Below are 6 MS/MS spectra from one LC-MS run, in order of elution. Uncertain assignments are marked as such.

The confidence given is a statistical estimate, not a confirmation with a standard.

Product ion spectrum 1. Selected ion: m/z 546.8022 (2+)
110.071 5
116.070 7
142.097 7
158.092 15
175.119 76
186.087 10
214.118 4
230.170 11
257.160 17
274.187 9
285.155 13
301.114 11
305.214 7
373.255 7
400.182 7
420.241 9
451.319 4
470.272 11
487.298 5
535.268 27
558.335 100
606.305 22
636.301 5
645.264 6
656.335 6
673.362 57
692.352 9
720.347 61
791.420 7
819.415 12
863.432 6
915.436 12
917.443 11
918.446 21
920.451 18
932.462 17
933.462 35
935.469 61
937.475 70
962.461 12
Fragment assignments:
175.12 y1
274.19 y2
373.26 y3
487.30 y4
558.34 y5
673.36 y6
420.24 b1
535.27 b2
606.31 b3
720.35 b4
819.42 b5
158.09 y1-17
257.16 y2-17
470.27 y4-17
656.34 y6-17
692.35 a4
791.42 a5
186.09 internal-AN
214.12 internal-NV
285.16 internal-ANV
301.11 internal-DAN
400.18 internal-DANV
305.21 tag ion
Interpretation: [TMTpro]-DDANVVR, probability 99%
Monoisotopic mass: 1091.5896 Da | Measured neutral mass: 1091.590 Da | Order taken from the database: none

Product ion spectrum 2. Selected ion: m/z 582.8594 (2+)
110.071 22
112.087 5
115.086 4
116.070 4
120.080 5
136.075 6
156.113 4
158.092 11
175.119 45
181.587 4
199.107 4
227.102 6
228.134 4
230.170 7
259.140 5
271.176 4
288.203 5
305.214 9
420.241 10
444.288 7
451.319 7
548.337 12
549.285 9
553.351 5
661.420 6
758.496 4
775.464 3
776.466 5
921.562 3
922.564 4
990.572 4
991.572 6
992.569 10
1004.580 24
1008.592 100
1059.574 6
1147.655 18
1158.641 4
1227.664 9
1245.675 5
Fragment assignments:
175.12 y1
548.34 b3
661.42 b4
775.46 b5
158.09 y1-17
259.14 y2-17
112.09 immonium R-17
305.21 tag ion
776.47 b5+i
Interpretation: [TMTpro]-GVSLNLTR as its M+1 isotope, probability 98%
Monoisotopic mass: 1162.6995 Da | Measured neutral mass: 1163.704 Da (M+1 peak) | Order taken from the database: G1-S3, L6-T7

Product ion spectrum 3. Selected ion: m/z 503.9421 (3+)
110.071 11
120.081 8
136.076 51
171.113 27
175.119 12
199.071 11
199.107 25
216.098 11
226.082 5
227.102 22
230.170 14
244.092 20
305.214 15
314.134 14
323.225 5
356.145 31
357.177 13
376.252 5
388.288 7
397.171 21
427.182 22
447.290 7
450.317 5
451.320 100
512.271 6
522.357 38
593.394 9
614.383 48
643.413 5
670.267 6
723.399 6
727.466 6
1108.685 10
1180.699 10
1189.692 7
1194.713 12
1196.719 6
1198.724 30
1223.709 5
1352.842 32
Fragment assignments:
451.32 y1
614.38 y2
727.47 y3
244.09 b2
357.18 b3
226.08 b2-18
216.10 a2
356.15 internal-PEE
427.18 internal-PEEA
136.08 immonium Y
305.21 tag ion
Interpretation: NEIPEEALYK[TMTpro], probability 99%
Monoisotopic mass: 1508.8047 Da | Measured neutral mass: 1508.804 Da | Order taken from the database: N1-E2, P4-A7

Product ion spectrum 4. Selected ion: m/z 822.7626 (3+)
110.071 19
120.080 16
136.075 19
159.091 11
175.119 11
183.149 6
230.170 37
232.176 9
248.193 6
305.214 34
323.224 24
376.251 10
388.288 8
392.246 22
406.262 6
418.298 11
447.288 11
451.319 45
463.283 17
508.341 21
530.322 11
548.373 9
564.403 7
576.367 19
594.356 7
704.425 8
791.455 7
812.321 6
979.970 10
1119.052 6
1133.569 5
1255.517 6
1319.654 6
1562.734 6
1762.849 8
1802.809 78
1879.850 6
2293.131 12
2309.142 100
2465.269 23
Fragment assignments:
451.32 y1
508.34 y2
1133.57 y8
1319.65 y9
1562.73 y11
1762.85 y13
392.25 b1
463.28 b2
576.37 b3
704.43 b4
791.46 b5
548.37 a3
159.09 immonium W
305.21 tag ion
Interpretation: [TMTpro]-SALQSINEWASQTTDGK[TMTpro] and a sodium ion in place of a proton (+21.982 Da), position not fixed by the fragments, probability 90%
Measured neutral mass: 2465.266 Da

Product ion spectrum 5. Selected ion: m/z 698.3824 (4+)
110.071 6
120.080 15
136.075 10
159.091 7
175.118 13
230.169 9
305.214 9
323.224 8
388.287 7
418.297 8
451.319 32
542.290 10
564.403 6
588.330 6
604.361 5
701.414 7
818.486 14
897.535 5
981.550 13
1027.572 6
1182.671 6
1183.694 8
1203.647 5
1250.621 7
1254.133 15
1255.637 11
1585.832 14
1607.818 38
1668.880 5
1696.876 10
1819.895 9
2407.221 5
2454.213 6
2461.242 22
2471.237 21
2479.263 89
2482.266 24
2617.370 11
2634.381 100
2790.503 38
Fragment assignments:
175.12 y1
818.49 y8
981.55 y9
1607.82 y15
1819.90 y17
1183.69 b5
1696.88 b10
1668.88 a10
2790.50 precursor
120.08 immonium F
136.08 immonium Y
305.21 tag ion
Interpretation: [TMTpro]-SFK[TMTpro]PDFGAESIYGGFLLGVR with a sodium ion in place of a proton (+21.982 Da) (unlocalised), probability 40%
Measured neutral mass: 2789.500 Da

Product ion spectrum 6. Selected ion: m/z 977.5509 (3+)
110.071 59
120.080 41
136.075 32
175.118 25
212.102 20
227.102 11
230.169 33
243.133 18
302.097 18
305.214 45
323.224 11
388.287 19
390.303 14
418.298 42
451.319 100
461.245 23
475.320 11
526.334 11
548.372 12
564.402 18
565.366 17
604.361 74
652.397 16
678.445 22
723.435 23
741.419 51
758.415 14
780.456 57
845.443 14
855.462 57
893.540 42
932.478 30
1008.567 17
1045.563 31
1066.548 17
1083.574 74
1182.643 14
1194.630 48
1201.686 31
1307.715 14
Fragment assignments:
451.32 y1
564.40 y2
678.45 y3
418.30 b1
565.37 b2
652.40 b3
723.44 b4
780.46 b5
893.54 b6
1008.57 b7
1194.63 b9
1307.72 b10
390.30 a1
243.13 internal-EI
302.10 internal-N[Deamidated]GE
120.08 immonium F
136.08 immonium Y
305.21 tag ion
Interpretation: [TMTpro]-LFSAGLN[Deamidated]GEILEYDLQALNIK[TMTpro], probability 99%
Monoisotopic mass: 2929.6298 Da | Measured neutral mass: 2929.631 Da | Order taken from the database: G8-E9, L11-L18

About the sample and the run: The analysed material came from Mus musculus. Digestion enzyme: trypsin. Instrument for these spectra: Orbitrap Fusion Lumos.